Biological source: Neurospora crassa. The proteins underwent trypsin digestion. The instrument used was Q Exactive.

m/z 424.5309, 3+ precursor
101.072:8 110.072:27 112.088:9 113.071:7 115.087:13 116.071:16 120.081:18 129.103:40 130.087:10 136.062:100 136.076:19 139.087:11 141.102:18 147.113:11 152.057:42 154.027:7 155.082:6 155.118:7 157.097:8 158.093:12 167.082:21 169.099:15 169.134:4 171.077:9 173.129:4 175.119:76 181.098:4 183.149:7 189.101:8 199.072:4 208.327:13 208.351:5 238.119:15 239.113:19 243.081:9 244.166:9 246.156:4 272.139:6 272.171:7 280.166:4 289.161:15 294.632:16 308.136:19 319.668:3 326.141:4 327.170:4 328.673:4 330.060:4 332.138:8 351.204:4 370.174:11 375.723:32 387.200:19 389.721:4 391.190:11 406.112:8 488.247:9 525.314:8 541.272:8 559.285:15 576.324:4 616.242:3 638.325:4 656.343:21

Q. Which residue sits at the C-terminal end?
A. R (arginine).

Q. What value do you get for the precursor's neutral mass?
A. That works out to 1270.571 Da: (m/z − 1.00728) × 3.

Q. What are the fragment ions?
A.
175.119  y1
387.200  y3
488.247  y4
559.285  y5
656.343  y6
328.673  y6 2+
239.113  b2
406.112  b3
616.242  b5
158.093  y1-NH3
272.139  y2-H2O
370.174  y3-NH3
541.272  y5-H2O
638.325  y6-H2O
319.668  y6-H2O 2+
308.136  b3-H3PO4
243.081  b4-H2O 2+
110.072  H immonium
112.088  R-NH3 immonium

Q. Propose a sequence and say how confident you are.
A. THS[Phospho]PIPATPDR
Chance of being right: 0.98

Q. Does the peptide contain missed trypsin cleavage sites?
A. There are none.

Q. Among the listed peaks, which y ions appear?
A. y1, y3, y4, y5 and y6.

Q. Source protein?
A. von Willebrand RING finger domain-containing protein (NCU07565, Q7S1Y8), residues 1024 to 1034.